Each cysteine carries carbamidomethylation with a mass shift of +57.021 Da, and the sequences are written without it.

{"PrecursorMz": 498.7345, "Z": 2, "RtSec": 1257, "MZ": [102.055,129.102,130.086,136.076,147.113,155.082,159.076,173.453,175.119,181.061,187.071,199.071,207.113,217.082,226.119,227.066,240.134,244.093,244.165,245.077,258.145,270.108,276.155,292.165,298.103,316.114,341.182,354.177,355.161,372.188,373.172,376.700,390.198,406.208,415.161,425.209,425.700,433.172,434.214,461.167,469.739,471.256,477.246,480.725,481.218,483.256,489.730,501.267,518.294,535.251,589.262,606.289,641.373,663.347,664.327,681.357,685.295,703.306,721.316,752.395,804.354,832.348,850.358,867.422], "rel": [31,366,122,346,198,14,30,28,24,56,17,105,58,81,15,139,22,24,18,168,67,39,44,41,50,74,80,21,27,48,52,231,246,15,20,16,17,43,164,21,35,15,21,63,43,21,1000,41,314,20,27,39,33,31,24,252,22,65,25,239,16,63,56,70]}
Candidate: EDAYKNEK
Estimated confidence: 0.99
Modified residues: none; Calculated mass: 995.4560 Da; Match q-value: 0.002; Species: Sulfurospirillum multivorans; Order not shown by the fragments: none
Explained peaks: parent-H2O++ = 489.730, y1-H2O = 129.102, immonium Y = 136.076, y4 = 518.294, y5 = 681.357, y3 = 390.198, y6 = 752.395, y6++ = 376.700, y1 = 147.113, b2 = 245.077, y7++ = 434.214, b2-H2O = 227.066, y1-NH3 = 130.086, a2 = 217.082, y5++ = 341.182, b3 = 316.114, y7 = 867.422, y2-H2O = 258.145, b6-H2O = 703.306, b7-H2O = 832.348, b7 = 850.358, y3-NH3 = 373.172, b3-H2O = 298.103, y3-H2O = 372.188, y2 = 276.155, int YK = 292.165, y4-NH3 = 501.267, a1 = 102.055, y5-H2O = 663.347, int DA-CO = 159.076, b5-H2O = 589.262, b6 = 721.316, int NE = 244.093, y5-NH3 = 664.327, b4-H2O = 461.167, int AYKN = 477.246, int YKNE = 535.251, y7-NH3++ = 425.700, int DA = 187.071, y7-H2O++ = 425.209, int YKN = 406.208

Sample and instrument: Organisms in this study: Sulfurospirillum multivorans and Sulfurospirillum cavolei NBRC 109482. The sample: material: cells; extract: crude extract, short SDS gel cleanup. Digestion: trypsin. Acquisition details: instrument Orbitrap Fusion, fragmentation HCD.